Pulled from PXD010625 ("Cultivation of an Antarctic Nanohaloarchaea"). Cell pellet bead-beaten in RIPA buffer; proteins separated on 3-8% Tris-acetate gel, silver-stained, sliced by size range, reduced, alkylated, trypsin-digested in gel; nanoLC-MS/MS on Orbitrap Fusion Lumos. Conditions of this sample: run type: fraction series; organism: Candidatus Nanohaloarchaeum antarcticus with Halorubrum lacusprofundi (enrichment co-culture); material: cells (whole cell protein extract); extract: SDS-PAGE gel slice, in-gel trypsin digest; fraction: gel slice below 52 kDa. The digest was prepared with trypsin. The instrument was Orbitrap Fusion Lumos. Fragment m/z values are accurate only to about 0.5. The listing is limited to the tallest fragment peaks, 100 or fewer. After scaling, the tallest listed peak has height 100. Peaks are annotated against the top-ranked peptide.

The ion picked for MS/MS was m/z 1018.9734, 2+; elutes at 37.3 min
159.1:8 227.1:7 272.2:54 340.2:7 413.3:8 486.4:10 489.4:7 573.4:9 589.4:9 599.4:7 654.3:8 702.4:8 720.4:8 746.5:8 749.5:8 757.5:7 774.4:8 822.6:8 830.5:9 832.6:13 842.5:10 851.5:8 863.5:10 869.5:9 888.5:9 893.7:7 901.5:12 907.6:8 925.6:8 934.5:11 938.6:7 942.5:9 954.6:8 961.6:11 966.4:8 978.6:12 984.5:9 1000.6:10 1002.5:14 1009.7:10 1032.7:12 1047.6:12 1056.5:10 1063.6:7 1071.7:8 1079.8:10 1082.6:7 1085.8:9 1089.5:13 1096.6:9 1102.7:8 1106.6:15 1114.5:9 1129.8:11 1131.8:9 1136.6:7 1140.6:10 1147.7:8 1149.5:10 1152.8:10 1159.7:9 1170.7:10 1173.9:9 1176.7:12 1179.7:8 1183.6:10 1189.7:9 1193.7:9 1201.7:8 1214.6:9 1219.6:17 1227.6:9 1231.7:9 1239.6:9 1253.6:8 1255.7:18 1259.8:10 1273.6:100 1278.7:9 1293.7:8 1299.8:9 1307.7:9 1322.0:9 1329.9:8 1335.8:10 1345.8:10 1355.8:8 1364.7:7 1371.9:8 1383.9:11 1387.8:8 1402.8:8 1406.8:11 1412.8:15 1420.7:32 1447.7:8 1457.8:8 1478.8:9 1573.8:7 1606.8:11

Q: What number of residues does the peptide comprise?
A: The peptide is 17 residues long.

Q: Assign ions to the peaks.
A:
ion	m/z
y2 +PR	272.2
y7	774.4
y8 +C[Carbamidomethyl]	934.5
y9 +L	1047.6
y10 +E	1176.7
y11 +P	1273.6
y12 +F	1420.7
y13 +W	1606.8
b11	1364.7
y7-NH3	757.5
y11-H2O	1255.7
y12-H2O	1402.8
b4-H2O	413.3
b5-H2O	599.4
b6-H2O	746.5
a5	589.4
imm(W)	159.1

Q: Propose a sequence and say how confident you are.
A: LSETWFPELC[Carbamidomethyl]TANTDPR (prob. 99%)